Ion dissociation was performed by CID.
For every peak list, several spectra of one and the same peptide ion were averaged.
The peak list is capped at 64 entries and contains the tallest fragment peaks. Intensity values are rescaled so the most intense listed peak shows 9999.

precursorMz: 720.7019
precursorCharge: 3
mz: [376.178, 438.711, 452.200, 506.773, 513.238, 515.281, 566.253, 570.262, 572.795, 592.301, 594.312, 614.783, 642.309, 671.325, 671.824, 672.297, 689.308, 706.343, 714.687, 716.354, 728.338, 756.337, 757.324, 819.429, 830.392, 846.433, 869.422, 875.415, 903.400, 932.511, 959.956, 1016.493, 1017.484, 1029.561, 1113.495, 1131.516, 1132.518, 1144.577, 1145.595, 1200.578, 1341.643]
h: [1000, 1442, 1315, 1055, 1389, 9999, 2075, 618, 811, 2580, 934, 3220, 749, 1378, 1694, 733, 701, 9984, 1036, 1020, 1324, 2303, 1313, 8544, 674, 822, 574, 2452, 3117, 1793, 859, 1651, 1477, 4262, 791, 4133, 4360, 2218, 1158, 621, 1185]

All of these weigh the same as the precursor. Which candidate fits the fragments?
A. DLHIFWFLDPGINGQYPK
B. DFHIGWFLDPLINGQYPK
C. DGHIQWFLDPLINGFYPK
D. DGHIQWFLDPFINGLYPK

B.

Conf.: 99%
Interpreted peaks:
592.301  y5
706.343  y6
819.429  y7
932.511  y8
1029.561  y9
515.281  y9^2
1144.577  y10
572.795  y10^2
513.238  b4
570.262  b5
756.337  b6
903.400  b7
452.200  b7^2
1016.493  b8
1131.516  b9
566.253  b9^2
614.783  b10^2
1341.643  b11
671.325  b11^2
689.308  y6-17
506.773  y9-17^2
1113.495  b9-18
728.338  a6
875.415  a7
714.687  precursor-18^3
376.178  internal FLD
671.824  b11^2 13C
1017.484  b8 13C
1132.518  b9 13C
1145.595  y10 13C